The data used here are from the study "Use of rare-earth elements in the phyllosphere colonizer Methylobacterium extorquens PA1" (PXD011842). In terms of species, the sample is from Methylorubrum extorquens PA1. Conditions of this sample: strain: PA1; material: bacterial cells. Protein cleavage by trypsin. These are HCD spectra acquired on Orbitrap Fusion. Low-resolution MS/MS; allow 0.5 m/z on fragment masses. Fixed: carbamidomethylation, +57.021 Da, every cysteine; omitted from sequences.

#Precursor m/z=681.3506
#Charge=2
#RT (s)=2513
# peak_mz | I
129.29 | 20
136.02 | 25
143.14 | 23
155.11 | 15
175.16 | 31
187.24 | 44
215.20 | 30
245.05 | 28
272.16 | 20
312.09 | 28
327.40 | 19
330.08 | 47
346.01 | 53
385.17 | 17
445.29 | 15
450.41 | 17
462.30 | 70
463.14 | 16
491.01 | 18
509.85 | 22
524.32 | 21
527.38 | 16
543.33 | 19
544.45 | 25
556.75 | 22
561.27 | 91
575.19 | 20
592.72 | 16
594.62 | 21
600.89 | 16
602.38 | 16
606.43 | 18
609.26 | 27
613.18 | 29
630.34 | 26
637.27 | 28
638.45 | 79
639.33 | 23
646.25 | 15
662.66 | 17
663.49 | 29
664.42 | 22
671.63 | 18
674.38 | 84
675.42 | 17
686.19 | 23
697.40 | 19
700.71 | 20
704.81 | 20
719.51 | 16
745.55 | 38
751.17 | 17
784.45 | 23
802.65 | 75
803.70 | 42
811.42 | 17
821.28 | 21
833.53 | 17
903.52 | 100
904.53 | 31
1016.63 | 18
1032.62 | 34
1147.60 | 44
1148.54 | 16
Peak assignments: 175.16 -> y1, 462.30 -> y4, 561.27 -> y5, 674.38 -> y6, 745.55 -> y7, 802.65 -> y8, 903.52 -> y9, 1032.62 -> y10, 1147.60 -> y11, 215.20 -> b2, 330.08 -> b3, 445.29 -> y4-NH3, 543.33 -> y5-H2O, 187.24 -> a2, 463.14 -> y4 isotope, 675.42 -> y6 isotope, 803.70 -> y8 isotope, 904.53 -> y9 isotope, 1148.54 -> y11 isotope
Matches: {"LTDETGALVTGER": 0.99}
Modifications: none
Molecular formula: C56H96N16O23
Monoisotopic mass: 1360.6834 Da
Error: +2.4 ppm
Protein's organism: Methylorubrum extorquens
Measured neutral mass: 1360.687 Da
Residues whose order the peaks leave open: L1-T2, T10-E12